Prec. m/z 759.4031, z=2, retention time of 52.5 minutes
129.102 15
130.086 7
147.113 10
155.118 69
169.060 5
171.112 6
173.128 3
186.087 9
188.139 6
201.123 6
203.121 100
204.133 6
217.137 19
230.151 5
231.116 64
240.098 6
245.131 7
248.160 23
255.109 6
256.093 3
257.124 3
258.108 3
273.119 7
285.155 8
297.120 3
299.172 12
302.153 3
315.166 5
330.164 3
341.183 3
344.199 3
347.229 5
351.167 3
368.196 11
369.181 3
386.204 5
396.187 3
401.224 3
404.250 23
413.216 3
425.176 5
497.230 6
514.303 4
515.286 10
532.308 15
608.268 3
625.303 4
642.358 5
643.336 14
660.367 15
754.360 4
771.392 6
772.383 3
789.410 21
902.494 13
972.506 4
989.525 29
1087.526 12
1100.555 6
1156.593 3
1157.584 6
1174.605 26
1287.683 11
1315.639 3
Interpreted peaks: y1 +K = 147.113, y2 +T = 248.160, y3 +V = 347.229, y4 +G = 404.250, y5 +Q = 532.308, y6 +Q = 660.367, y7 +E = 789.410, y8 +L = 902.494, y9 +S = 989.525, y11 +GQ = 1174.605, y12 +I = 1287.683, b2 +VM = 231.116, b3 +I = 344.199, b4 +G = 401.224, y1-H2O = 129.102, y1-NH3 = 130.086, y2-H2O = 230.151, y5-H2O = 514.303, y5-NH3 = 515.286, y6-H2O = 642.358, y6-NH3 = 643.336, y7-H2O = 771.392, y7-NH3 = 772.383, y7-H2O 2+ = 386.204, y9-NH3 = 972.506, y10-NH3 = 1100.555, y11-H2O = 1156.593, y11-NH3 = 1157.584, a2 = 203.121, int. IG = 171.112, int. SL-CO = 173.128, int. GQ = 186.087, int. SL = 201.123, int. MI-CO = 217.137, int. EQ-H2O = 240.098, int. MI = 245.131, int. GQS-H2O = 255.109, int. QQ = 257.124, int. EQ = 258.108, int. GQS = 273.119, int. QGV = 285.155, int. IGQ = 299.172, int. MIG = 302.153, int. SLE = 330.164, int. QQGV = 413.216
Candidate: VMIGQSLEQQGVTK
How sure: firm, 99%
Mods: none; Molecular formula: C64H112N18O22S; Precursor mass error: -0.2 ppm; Intensity explained: 78%; Backbone bonds with an ion: 12 of 13; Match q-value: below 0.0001; Stretches of unproven order: V1-M2

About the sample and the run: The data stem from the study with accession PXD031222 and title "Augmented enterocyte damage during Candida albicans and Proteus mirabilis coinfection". Species listed for the study: Candida albicans and Proteus mirabilis HI4320. Sample conditions: strain: HI4320; medium: KBM cell culture medium; treatment: none (unconditioned medium); time: 5 h. Digested with trypsin. Recorded on Q Exactive HF.